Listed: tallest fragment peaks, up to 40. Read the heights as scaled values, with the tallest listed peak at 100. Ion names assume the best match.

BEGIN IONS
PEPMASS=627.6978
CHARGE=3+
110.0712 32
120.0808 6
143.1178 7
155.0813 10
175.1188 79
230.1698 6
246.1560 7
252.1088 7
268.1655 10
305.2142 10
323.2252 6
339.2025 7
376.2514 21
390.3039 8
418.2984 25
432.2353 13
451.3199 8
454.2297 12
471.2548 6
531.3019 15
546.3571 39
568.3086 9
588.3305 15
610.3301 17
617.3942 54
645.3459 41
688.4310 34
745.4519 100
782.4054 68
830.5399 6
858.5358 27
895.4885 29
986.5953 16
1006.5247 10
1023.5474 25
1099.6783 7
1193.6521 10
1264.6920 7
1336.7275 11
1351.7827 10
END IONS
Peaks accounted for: 110.0712 is imm H | 175.1188 is y1+ | 246.1560 is y2+ | 252.1088 is int. HN | 305.2142 is cleaved tag | 390.3039 is a1+ | 418.2984 is b1+ | 432.2353 is y3+ | 531.3019 is y4+ | 546.3571 is b2+ | 617.3942 is b3+ | 645.3459 is y5+ | 688.4310 is b4+ | 745.4519 is b5+ | 782.4054 is y6+ | 830.5399 is a6+ | 858.5358 is b6+ | 895.4885 is y7+ | 986.5953 is b7+ | 1006.5247 is y8-NH3+ | 1023.5474 is y8+ | 1099.6783 is b8+ | 1193.6521 is y10+ | 1264.6920 is y11+
Ranked matches: {"(+304.21)-LQAAGIQLHNVWAR": "99%"}
Modified residues: a TMTpro tag on the N-terminus
Error: +0.5 ppm
Share of listed intensity explained: 80%
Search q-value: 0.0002
Measured neutral mass: 1880.072 Da

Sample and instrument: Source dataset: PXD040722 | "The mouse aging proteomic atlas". The specimen is from Mus musculus. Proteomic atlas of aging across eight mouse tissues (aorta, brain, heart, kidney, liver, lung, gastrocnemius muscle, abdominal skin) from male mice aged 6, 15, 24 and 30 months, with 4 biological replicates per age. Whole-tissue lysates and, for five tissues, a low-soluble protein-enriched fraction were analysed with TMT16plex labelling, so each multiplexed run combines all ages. enzyme=trypsin. Instrument = Orbitrap Fusion Lumos.